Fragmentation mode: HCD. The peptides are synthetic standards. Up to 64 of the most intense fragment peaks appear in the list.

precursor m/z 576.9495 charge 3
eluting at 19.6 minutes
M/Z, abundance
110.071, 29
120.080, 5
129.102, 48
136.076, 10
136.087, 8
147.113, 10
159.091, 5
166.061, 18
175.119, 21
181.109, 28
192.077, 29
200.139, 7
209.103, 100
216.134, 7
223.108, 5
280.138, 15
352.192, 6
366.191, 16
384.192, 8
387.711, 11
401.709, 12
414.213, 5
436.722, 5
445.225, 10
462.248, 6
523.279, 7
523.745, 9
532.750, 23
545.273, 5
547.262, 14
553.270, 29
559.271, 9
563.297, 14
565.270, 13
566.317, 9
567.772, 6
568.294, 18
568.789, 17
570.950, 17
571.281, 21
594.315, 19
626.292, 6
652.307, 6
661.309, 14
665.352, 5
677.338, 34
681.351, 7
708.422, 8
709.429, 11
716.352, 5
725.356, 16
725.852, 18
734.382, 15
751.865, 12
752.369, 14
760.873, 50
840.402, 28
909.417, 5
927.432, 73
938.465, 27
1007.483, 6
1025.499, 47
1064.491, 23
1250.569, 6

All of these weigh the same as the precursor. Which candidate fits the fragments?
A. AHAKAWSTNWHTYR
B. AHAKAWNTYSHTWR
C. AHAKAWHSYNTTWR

Answer C: AHAKAWHSYNTTWR. The counts of b and y ions that match are 11 for A, 11 for B and 17 for C.

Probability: 99%
Ions assigned:
ion	m/z
immonium H	110.071
immonium Y	136.076
immonium W	159.091
y1	175.119
a2	181.109
internal AK	200.139
b2	209.103
b3	280.138
b7^2+	401.709
b8^2+	445.225
y3	462.248
internal KAWH	523.279
y8-H2O^2+	523.745
y8^2+	532.750
y13^3+	553.270
y4	563.297
p-H2O^3+	570.950
p-H2O^3+ isotope	571.281
y10-H2O^2+	652.307
y10^2+	661.309
b6	665.352
y5	677.338
y11-H2O^2+	716.352
y11^2+	725.356
y11^2+ isotope	725.852
y12-H2O^2+	751.865
y12-H2O^2+ isotope	752.369
y12^2+	760.873
y6	840.402
y7-H2O	909.417
y7	927.432
y8	1064.491
y9	1250.569